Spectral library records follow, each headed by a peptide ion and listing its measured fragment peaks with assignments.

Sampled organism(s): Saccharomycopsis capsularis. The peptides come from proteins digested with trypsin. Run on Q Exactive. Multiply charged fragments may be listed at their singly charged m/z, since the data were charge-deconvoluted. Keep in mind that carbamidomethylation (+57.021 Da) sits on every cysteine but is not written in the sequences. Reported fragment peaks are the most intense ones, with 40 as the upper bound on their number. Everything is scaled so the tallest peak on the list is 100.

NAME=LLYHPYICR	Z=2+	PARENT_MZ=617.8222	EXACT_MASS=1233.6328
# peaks
[101.071, 5%]
[110.071, 66%] "Imm-H"
[119.049, 6%]
[120.081, 9%]
[129.102, 18%]
[136.075, 38%] "Imm-Y"
[147.112, 7%]
[158.092, 4%] "y1-NH3"
[159.092, 4%]
[166.060, 6%]
[175.118, 15%] "y1"
[178.133, 11%]
[199.179, 17%] "a2"
[209.102, 22%]
[227.174, 13%] "b2"
[228.133, 5%]
[232.140, 5%]
[233.127, 4%] "int(PY-CO)"
[261.123, 7%] "int(PY)"
[263.138, 16%]
[273.134, 14%] "int(YH-CO)"
[284.101, 5%]
[301.128, 17%] "int(YH)"
[308.170, 8%]
[354.677, 5%] "y5 2+"
[378.175, 5%]
[395.202, 12%]
[423.205, 8%] "y6 2+"
[494.272, 11%]
[499.298, 5%]
[565.303, 18%]
[611.295, 6%] "y4"
[691.317, 6%] "y5-NH3"
[708.345, 100%] "y5"
[728.365, 12%]
[822.402, 5%]
[827.398, 15%]
[845.399, 6%] "y6"
[914.437, 5%]
[1008.468, 11%] "y7"
Posterior probability: 0.99

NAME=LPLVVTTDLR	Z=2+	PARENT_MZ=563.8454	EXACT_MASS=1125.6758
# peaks
[102.091, 50%]
[110.071, 12%]
[120.081, 15%]
[123.117, 11%]
[129.102, 6%]
[130.086, 4%]
[136.075, 5%]
[166.085, 6%]
[171.149, 3%]
[175.118, 17%] "y1"
[183.113, 6%]
[183.149, 72%] "a2"
[184.169, 6%]
[185.163, 9%] "int(LV-CO)"
[200.138, 5%]
[202.107, 4%]
[211.143, 91%] "b2"
[213.159, 5%] "int(LV)"
[271.176, 4%] "y2-NH3"
[288.202, 100%] "y2"
[310.211, 35%] "int(PLV)"
[324.227, 21%] "b3"
[337.127, 5%]
[395.301, 9%] "a4"
[409.281, 5%] "int(PLVV)"
[423.295, 9%] "b4"
[504.276, 5%] "y4"
[516.317, 7%]
[568.357, 4%]
[605.321, 34%] "y5"
[631.330, 10%]
[632.320, 7%]
[704.391, 73%] "y6"
[744.411, 9%]
[745.398, 6%]
[803.458, 73%] "y7"
[844.463, 4%]
[916.541, 46%] "y8"
[1013.592, 14%]
[1013.604, 6%] "y9"
Posterior probability: 0.99

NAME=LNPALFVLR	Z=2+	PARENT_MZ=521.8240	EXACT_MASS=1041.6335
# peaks
[110.071, 7%]
[120.081, 24%] "Imm-F"
[129.102, 8%]
[136.076, 5%]
[141.102, 28%] "int(PA-CO)"
[147.113, 3%]
[149.044, 5%]
[159.091, 6%]
[166.086, 6%]
[167.055, 20%]
[168.055, 5%]
[169.051, 7%]
[169.097, 35%] "int(PA)"
[175.119, 17%] "y1"
[183.112, 20%]
[194.081, 4%]
[200.139, 4%] "a2"
[201.123, 23%]
[211.107, 18%] "b2-NH3"
[223.063, 6%]
[228.134, 20%] "b2"
[239.095, 3%]
[271.176, 4%] "y2-NH3"
[282.180, 11%] "int(PAL)"
[288.202, 5%] "y2"
[299.060, 55%]
[301.058, 50%]
[345.977, 4%]
[346.972, 13%]
[361.025, 7%]
[387.270, 9%] "y3"
[417.034, 8%]
[429.248, 5%] "int(PALF)"
[534.337, 29%] "y4"
[572.280, 6%]
[647.421, 45%] "y5"
[718.459, 35%] "y6"
[815.374, 8%]
[815.511, 100%] "y7"
[895.502, 5%]
Posterior probability: 0.99

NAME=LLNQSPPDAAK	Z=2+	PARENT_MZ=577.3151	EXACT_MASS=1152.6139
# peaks
[102.055, 8%]
[110.071, 7%]
[129.102, 19%] "y1-H2O"
[130.086, 11%] "y1-NH3"
[132.076, 16%]
[147.112, 13%] "y1"
[161.092, 4%]
[169.097, 5%]
[176.103, 6%]
[185.091, 6%] "int(SP)"
[187.143, 7%]
[199.179, 64%] "a2"
[215.139, 7%]
[226.081, 14%]
[226.116, 5%]
[227.175, 21%] "b2"
[228.134, 8%] "int(LN)"
[239.094, 7%]
[240.133, 5%]
[243.107, 20%] "int(NQ)"
[248.159, 5%]
[284.159, 14%]
[285.008, 6%]
[299.060, 6%]
[330.140, 5%] "int(NQS)"
[333.176, 10%]
[337.184, 6%]
[355.069, 13%]
[438.194, 5%]
[446.710, 5%]
[452.211, 12%] "int(PPDAA)"
[470.220, 14%]
[501.262, 15%] "y5"
[559.911, 7%]
[580.302, 9%] "y6-H2O"
[598.315, 100%] "y6"
[685.349, 40%] "y7"
[796.379, 7%] "y8-NH3"
[911.416, 6%]
[927.437, 18%] "y9"
Posterior probability: 0.99